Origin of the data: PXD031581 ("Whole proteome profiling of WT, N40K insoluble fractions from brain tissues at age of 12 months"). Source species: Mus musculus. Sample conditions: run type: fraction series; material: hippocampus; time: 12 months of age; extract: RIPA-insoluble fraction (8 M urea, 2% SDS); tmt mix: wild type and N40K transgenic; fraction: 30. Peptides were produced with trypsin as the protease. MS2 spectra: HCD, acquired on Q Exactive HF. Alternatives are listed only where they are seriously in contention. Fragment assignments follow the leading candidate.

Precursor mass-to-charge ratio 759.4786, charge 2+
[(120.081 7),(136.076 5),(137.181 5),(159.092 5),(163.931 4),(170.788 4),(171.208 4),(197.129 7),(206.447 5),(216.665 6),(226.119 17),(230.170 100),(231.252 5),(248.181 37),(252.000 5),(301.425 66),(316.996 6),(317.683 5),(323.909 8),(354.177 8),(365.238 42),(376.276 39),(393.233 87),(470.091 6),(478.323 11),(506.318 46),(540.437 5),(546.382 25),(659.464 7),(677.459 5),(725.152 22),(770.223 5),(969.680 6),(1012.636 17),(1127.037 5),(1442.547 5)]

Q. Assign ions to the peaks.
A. 376.276 -> y1+, 546.382 -> y3+, 659.464 -> y4+, 1012.636 -> y7+, 393.233 -> b1+, 506.318 -> b2+, 365.238 -> a1+, 478.323 -> a2+, 226.119 -> internal PQ, 354.177 -> internal PQQ, 136.076 -> imm Y, 230.170 -> whole tag

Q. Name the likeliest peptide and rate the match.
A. [+229.1629]-YLPQQIGLK[+229.1629]
Confidence: confident